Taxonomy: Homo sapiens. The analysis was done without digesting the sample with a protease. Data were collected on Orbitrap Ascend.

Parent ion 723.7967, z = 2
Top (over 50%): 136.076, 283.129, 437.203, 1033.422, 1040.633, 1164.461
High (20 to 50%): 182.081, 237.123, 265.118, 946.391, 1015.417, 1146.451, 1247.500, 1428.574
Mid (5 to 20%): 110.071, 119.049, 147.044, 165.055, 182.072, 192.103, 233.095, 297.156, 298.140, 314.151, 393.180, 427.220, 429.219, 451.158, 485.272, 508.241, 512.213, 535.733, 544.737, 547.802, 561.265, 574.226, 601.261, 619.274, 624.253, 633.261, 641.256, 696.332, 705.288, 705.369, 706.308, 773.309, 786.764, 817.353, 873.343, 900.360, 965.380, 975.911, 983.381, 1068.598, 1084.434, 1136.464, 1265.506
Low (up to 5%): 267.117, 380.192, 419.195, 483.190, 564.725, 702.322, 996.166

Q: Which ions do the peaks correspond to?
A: 182.081 (y1), 283.129 (y2), 983.381 (y8), 265.118 (b2), 393.180 (b3), 702.322 (b6), 817.353 (b7), 946.391 (b8), 1033.422 (b9), 1164.461 (b10), 1265.506 (b11), 633.261 (b11^2), 483.190 (y4-18), 965.380 (y8-18), 1015.417 (b9-18), 1146.451 (b10-18), 574.226 (b10-17^2), 1247.500 (b11-18), 624.253 (b11-18^2), 237.123 (a2), 1136.464 (a10), 233.095 (internal MT), 110.071 (immonium H), 136.076 (immonium Y)

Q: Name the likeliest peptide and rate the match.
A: YTQATHDESMTY, secure, 99%

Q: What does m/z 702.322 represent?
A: m/z 702.322 = b6; the first 6 residues (YTQATH), charge 1+.

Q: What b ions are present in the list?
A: b2, b3, b6, b7, b8, b9, b10 and b11.

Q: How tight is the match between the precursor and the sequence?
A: Calculation gives m/z 723.7957, hence an error of +1.3 ppm.